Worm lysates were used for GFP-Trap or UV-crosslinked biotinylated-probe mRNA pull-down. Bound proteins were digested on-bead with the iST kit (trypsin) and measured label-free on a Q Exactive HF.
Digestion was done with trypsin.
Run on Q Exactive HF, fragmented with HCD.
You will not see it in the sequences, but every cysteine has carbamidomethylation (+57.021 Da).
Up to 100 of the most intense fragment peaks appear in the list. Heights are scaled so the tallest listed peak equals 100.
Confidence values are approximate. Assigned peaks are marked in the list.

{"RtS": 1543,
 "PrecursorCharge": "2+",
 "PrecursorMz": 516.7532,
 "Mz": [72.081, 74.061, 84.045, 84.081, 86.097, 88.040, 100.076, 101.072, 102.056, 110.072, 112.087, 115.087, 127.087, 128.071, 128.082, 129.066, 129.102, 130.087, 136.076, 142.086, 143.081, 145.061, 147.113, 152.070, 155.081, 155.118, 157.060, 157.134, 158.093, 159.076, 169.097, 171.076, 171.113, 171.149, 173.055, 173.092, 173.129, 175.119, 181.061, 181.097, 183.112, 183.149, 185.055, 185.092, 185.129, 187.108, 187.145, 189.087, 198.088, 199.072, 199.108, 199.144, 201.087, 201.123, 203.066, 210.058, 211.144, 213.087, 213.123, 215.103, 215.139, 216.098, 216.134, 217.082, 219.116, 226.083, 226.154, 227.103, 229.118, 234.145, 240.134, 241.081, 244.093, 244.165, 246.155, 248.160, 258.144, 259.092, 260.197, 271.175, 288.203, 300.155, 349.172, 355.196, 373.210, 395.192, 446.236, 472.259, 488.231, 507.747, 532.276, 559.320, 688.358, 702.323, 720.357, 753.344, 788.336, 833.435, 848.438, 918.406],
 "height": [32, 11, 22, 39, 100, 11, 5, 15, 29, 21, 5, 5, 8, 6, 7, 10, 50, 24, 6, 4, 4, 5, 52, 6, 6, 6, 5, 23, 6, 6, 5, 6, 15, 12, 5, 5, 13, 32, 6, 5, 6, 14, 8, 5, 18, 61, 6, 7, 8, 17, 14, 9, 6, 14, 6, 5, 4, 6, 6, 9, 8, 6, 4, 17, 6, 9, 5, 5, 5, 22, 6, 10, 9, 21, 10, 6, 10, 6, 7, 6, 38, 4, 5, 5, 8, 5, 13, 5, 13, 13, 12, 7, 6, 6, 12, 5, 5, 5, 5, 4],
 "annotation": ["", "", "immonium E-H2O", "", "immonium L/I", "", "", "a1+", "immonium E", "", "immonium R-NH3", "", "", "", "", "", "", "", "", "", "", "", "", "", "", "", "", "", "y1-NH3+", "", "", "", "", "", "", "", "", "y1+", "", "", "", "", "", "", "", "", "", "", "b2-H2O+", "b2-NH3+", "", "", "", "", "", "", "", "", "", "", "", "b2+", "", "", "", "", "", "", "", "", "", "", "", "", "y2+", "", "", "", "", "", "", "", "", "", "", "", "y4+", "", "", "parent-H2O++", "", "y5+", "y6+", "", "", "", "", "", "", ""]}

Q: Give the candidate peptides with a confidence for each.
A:
#1 QSEELAEAR | almost certain, 99%

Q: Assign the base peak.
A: You are looking at immonium L/I at m/z 86.097, which corresponds to the immonium ion of leucine or isoleucine.

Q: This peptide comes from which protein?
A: Hum-2 (Q17383, Caenorhabditis elegans), residues 1409 to 1417 (not unique: other genes encoding it, 1).